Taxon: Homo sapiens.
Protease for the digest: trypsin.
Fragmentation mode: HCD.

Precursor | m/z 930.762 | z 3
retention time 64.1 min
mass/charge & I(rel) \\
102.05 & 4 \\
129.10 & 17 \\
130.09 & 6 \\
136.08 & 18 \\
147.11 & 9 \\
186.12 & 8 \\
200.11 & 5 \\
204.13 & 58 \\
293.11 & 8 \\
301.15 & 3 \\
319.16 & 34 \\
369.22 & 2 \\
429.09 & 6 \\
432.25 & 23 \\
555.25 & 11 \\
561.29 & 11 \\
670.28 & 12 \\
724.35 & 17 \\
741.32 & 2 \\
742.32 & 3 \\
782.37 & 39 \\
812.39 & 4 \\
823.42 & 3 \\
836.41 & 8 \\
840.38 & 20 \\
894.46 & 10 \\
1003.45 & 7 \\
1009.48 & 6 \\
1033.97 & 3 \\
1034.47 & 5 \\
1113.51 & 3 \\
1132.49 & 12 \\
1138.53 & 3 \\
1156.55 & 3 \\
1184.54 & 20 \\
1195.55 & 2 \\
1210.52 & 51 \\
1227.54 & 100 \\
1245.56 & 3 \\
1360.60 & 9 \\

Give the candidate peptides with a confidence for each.
(carb)-RGFGFVEFEDPRDADDAVYELDGK
Conf.: 99%

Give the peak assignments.
147.11 y1, 204.13 y2, 319.16 y3, 432.25 y4, 561.29 y5, 724.35 y6, 823.42 y7, 894.46 y8, 1009.48 y9, 1195.55 y11, 782.37 y14²⁺, 200.11 b1, 836.41 b7, 1227.54 b10, 1033.97 b18²⁺, 129.10 y1-H2O, 130.09 y1-NH3, 186.12 y2-H2O, 301.15 y3-H2O, 1210.52 b10-NH3, 293.11 int. YE, 555.25 int. PRDAD, 670.28 int. PRDADD, 102.05 immonium E, 136.08 immonium Y, 1034.47 b18²⁺ isotope

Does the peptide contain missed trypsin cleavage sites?
Yes: after R1 and R12 (2 in all).

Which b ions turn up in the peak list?
b1, b7, b10 and b18.

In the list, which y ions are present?
y1, y2, y3, y4, y5, y6, y7, y8, y9, y11 and y14.